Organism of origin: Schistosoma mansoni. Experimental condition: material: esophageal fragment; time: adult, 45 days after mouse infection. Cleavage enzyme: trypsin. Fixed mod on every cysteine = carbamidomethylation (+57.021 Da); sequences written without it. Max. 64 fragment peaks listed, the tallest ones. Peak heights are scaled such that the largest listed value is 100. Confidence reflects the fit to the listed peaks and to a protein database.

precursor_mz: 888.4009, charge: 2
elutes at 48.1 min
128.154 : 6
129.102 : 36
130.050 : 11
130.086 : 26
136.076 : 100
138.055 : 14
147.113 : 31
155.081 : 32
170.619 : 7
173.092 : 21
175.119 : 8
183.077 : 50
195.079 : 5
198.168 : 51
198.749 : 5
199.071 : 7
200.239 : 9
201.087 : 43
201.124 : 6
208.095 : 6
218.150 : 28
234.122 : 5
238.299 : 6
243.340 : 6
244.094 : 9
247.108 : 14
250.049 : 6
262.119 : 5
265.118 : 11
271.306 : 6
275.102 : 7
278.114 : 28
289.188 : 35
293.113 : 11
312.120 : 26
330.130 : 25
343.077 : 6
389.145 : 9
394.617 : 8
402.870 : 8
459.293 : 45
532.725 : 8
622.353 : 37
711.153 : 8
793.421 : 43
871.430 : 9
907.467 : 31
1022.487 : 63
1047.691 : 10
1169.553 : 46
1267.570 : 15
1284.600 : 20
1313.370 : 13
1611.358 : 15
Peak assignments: 147.113 [y1 +K] | 218.150 [y2 +A] | 289.188 [y3 +A] | 459.293 [y5 +GL] | 622.353 [y6 +Y] | 793.421 [y8 +GN] | 907.467 [y9 +N] | 1022.487 [y10 +D] | 1169.553 [y11 +F] | 201.087 [b2 +EA] | 330.130 [b3 +E] | 129.102 [y1-H2O] | 130.086 [y1-NH3] | 201.124 [y2-NH3] | 183.077 [b2-H2O] | 312.120 [b3-H2O] | 173.092 [a2] | 234.122 [internal NF-CO] | 262.119 [internal NF] | 265.118 [internal EY-CO] | 275.102 [internal EY-H2O] | 278.114 [internal YN] | 293.113 [internal EY] | 136.076 [immonium Y]
ID: EAEYNFDNGNYGLAAK
Estimated probability: 99%
Competing matches: none found
Elemental formula: C78H110N20O28; Mass error: +4.2 ppm; Share of listed intensity explained: 69%; Bond coverage: 11 of 15; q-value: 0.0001; Protein match: Vacuolar protein sorting-associated protein 18 homolog (A0A3Q0KNL0); Residues: 523-538; Organism: Schistosoma mansoni; Order taken from the database: E1-A2, Y4-N5, G9-N10, G12-L13